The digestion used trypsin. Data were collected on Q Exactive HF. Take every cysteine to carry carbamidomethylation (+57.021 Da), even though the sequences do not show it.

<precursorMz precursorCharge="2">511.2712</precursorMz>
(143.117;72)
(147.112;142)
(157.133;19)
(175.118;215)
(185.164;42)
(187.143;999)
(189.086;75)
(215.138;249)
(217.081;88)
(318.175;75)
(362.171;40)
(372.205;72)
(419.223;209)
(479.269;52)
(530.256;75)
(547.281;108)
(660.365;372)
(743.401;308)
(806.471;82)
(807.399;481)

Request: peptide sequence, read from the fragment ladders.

Precursor at m/z 511.2712 and 2+, hence neutral mass 1020.528 Da.

The y ions, taken from the C-terminus, build up from water plus a proton (19.018):
y1 147.112: +128.094 = K
y 318.175: +171.063 = tentatively G + N, order unknown
y 419.223: +101.048 = T
y 547.281: +128.058 = Q
y 660.365: +113.084 = L/I
y 807.399: +147.034 = M(+15.99)
Mass difference, last y ion to MH+: 214.14 = tentatively L/I + T, order unknown

b fragments, read from the N-terminus, starting with one proton (1.007):
b2 215.138: +214.131 = tentatively L/I + T, order unknown
b3 362.171: +147.033 = M(+15.99)

Partial sequence: [214.131]M(ox)LQT[171.063]K. L is written for L/I.

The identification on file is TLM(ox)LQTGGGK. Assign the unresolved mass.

TL accounts for the 214.131 gap (calc. 214.132).
GGG accounts for the 171.063 gap (calc. 171.064).
Calculated mass 1020.527 Da; observed 1020.528 Da.

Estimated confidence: 99%
Fragment annotation: y1 at 147.11, a2 at 187.14, b2 at 215.14, y4 at 318.18, b3 at 362.17, y5 at 419.22, precursor-64^2+ at 479.27, y6-17 at 530.26, y6 at 547.28, y7 at 660.37, y8-64 at 743.40, y8 at 807.40